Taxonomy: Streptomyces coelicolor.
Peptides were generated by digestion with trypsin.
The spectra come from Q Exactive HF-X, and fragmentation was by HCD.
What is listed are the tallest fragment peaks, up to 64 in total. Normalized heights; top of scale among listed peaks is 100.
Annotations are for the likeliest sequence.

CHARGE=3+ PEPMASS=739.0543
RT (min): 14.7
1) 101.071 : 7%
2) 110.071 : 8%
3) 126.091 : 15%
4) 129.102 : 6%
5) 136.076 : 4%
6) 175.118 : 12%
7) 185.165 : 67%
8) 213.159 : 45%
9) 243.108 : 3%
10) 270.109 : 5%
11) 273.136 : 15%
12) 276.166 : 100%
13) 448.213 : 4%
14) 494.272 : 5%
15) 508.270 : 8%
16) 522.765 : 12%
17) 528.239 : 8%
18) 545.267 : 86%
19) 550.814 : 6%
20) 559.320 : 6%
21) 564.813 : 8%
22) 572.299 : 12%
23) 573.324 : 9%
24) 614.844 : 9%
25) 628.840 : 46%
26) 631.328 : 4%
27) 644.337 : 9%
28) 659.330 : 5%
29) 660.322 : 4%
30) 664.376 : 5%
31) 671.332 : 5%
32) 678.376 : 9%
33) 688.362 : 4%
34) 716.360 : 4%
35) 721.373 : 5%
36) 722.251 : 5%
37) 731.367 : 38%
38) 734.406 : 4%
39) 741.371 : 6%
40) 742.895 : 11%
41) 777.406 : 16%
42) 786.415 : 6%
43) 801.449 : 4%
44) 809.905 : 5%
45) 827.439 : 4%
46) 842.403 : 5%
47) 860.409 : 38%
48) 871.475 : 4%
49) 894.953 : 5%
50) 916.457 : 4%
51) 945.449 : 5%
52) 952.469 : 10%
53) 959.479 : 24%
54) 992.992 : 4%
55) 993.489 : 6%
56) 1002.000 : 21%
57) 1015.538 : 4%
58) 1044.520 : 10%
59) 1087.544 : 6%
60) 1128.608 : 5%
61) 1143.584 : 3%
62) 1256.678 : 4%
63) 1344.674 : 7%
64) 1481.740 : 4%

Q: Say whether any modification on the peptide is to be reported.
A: Yes, the peptide has acetylation on K5.

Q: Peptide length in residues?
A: Peptide length = 20 residues.

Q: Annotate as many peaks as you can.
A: 101.071 is Imm-Q, 110.071 is Imm-H, 126.091 is Imm-K(ac)-NH3, 175.118 is y1, 185.165 is a2, 213.159 is b2, 270.109 is int(PGD), 273.136 is y5++, 276.166 is y2, 448.213 is y4, 508.270 is b9++, 528.239 is y5-NH3, 545.267 is y5, 564.813 is b10++, 628.840 is b11++, 644.337 is y6, 678.376 is b12++, 731.367 is y7, 741.371 is y14++, 742.895 is b13++, 777.406 is b14-H2O++, 786.415 is b14++, 809.905 is y15++, 827.439 is b15-NH3++, 842.403 is y8-H2O, 860.409 is y8, 871.475 is b7, 894.953 is y16++, 952.469 is y17++, 959.479 is y9, 992.992 is y18-H2O++, 993.489 is y18-NH3++, 1002.000 is y18++, 1015.538 is b9, 1087.544 is y10, 1128.608 is b10, 1256.678 is b11, 1344.674 is y13, 1481.740 is y14

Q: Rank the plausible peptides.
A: IVVDK(+42.01)HHGSLQVESVPGDTR 0.99

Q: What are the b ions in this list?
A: b2, b7, b9, b10, b11, b12, b13 and b14.

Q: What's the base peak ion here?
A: m/z 276.166, ion y2, the last 2 residues (TR), charge 1+.

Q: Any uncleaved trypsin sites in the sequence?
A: No site was missed.